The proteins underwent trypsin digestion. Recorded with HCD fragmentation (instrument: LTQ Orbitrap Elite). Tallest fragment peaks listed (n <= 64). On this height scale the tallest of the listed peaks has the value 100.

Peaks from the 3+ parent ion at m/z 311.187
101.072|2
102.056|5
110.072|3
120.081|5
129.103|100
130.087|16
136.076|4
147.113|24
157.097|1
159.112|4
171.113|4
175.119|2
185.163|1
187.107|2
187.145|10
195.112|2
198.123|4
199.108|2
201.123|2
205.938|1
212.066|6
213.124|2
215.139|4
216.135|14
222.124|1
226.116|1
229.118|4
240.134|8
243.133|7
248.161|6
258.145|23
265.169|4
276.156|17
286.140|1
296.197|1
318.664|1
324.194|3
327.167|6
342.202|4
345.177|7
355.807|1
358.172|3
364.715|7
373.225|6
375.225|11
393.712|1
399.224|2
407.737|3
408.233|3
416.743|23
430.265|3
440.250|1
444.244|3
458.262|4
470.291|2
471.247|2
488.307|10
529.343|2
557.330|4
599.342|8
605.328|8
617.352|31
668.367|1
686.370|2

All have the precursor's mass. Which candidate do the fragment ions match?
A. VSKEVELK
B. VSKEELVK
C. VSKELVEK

Best fit: C

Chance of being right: 99%
Assigned peaks:
m/z 147.11: y1
m/z 276.16: y2
m/z 375.23: y3
m/z 488.31: y4
m/z 617.35: y5
m/z 373.23: y6^2+
m/z 416.74: y7^2+
m/z 187.11: b2
m/z 444.24: b4
m/z 557.33: b5
m/z 129.10: y1-H2O
m/z 130.09: y1-NH3
m/z 258.15: y2-H2O
m/z 599.34: y5-H2O
m/z 364.72: y6-NH3^2+
m/z 407.74: y7-H2O^2+
m/z 408.23: y7-NH3^2+
m/z 159.11: a2
m/z 198.12: int(SK-H2O)
m/z 201.12: int(VE-CO)
m/z 215.14: int(EL-CO)
m/z 216.14: int(SK)
m/z 229.12: int(VE)
m/z 243.13: int(EL)
m/z 324.19: int(ELV-H2O)
m/z 327.17: int(SKE-H2O)
m/z 342.20: int(ELV)
m/z 345.18: int(SKE)
m/z 458.26: int(SKEL)
m/z 471.25: int(ELVE)
m/z 102.06: immonium E